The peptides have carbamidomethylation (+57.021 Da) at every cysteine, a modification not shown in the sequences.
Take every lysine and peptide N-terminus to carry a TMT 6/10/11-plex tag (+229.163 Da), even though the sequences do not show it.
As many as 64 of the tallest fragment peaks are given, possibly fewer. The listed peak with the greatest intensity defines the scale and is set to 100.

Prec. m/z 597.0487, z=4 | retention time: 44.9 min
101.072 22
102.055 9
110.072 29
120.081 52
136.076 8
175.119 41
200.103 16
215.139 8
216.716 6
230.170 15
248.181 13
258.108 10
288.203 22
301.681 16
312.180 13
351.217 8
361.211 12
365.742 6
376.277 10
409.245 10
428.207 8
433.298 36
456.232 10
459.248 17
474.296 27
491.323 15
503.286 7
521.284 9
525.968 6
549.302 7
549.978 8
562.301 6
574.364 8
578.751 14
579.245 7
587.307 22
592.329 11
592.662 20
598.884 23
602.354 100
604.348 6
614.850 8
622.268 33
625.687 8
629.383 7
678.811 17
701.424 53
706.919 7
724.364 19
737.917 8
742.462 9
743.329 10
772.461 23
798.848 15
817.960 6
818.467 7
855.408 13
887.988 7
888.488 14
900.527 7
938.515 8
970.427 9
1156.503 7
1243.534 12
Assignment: MLQVAQELSGEDMHQFHR (confidence 99%)
Modified residues: only the fixed ones | Formula: C99[13C]4H162N29[15N]O31S2 | Calculated monoisotopic mass: 2384.1568 Da | Precursor error: +3.7 ppm | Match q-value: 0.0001 | Species: Rattus norvegicus | Measured neutral mass: 2384.166 Da | Residues the ladder does not order: G10-E11
Annotated peaks:
175.119	y1 +R
312.180	y2 +H
459.248	y3 +F
587.307	y4 +Q
724.364	y5 +H
855.408	y6 +M
428.207	y6++
970.427	y7 +D
1156.503	y9 +GE
578.751	y9++
1243.534	y10 +S
622.268	y10++
678.811	y11++ +L
743.329	y12++ +E
361.211	b1 +M
474.296	b2 +L
602.354	b3 +Q
701.424	b4 +V
772.461	b5 +A
900.527	b6 +Q
798.848	y13-NH3++
574.364	a3
200.103	internal AQ
258.108	internal QE
101.072	Q immonium
102.055	E immonium
110.072	H immonium
120.081	F immonium
230.170	intact tag

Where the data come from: organism=Rattus norvegicus. Experimental condition: material: adenohypophysis; multiplexed conditions: negative control and GnRH (gonadorelin) treated. The sample was digested using trypsin. The peptide ions were fragmented by HCD; the mass spectrometer was Q Exactive HF.